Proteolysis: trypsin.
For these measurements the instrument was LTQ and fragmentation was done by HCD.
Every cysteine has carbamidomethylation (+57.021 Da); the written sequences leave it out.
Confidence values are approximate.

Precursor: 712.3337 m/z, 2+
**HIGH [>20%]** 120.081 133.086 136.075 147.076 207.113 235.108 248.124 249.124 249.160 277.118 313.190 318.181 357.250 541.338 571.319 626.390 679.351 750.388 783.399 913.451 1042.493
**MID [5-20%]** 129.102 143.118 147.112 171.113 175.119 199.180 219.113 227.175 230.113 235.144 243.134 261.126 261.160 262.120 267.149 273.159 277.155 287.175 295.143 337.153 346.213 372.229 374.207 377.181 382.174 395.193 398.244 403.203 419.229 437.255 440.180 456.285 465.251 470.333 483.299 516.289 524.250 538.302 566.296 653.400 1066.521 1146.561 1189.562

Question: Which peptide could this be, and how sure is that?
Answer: YAFEYAYLNNR
Chance of being right: 99%
Also possible: none found

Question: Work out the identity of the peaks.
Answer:
  175.119 y(1)
  403.203 y(3)
  516.289 y(4)
  679.351 y(5)
  750.388 y(6)
  913.451 y(7)
  1042.493 y(8)
  1189.562 y(9)
  235.108 b(2)
  382.174 b(3)
  207.113 a(2)
  440.180 internal FEY
  120.081 F immonium
  136.075 Y immonium

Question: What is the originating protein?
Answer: Isocitrate dehydrogenase [NAD] regulatory subunit 1, mitochondrial (IDH1, Q8LFC0), residues 183 to 193 (not unique: other genes encoding it, 6).

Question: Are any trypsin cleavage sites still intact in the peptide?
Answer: It has none.

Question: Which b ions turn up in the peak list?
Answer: b2 and b3.

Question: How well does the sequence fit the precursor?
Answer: The calculated m/z equals 712.3357; accordingly, the error equals -2.8 ppm.